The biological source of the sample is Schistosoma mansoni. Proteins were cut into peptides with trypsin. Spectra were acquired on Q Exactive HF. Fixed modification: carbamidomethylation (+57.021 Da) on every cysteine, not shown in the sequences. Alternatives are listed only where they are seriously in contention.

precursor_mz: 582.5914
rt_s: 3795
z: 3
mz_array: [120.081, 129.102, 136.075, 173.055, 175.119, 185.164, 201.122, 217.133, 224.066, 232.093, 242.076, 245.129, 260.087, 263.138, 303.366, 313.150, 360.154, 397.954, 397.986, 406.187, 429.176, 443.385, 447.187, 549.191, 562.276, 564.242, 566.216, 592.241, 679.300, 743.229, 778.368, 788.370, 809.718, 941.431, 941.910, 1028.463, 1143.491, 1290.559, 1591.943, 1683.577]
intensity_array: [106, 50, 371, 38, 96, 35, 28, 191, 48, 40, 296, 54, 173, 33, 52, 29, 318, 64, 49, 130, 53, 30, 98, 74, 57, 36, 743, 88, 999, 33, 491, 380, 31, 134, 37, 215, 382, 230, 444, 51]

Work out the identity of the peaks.
F immonium 120.081; Y immonium 136.075; b2 173.055; y1 175.119; internal PF-CO 217.133; a3 232.093; b3-H2O 242.076; internal PF 245.129; b3 260.087; internal YV 263.138; internal PFD 360.154; y3 406.187; internal PFDS 447.187; y4-NH3 549.191; y4 566.216; y5 679.300; y6 778.368; y7 941.431; y8 1028.463; y9 1143.491; y10 1290.559

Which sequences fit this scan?
- DGSVPFDSYVICCAR (high)

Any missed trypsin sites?
Missed sites: 0.

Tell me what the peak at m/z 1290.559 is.
m/z 1290.559 is due to y10, that is, the last 10 residues (FDSYVICCAR), charge 1+.

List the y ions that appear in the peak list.
y1, y3, y4, y5, y6, y7, y8, y9 and y10.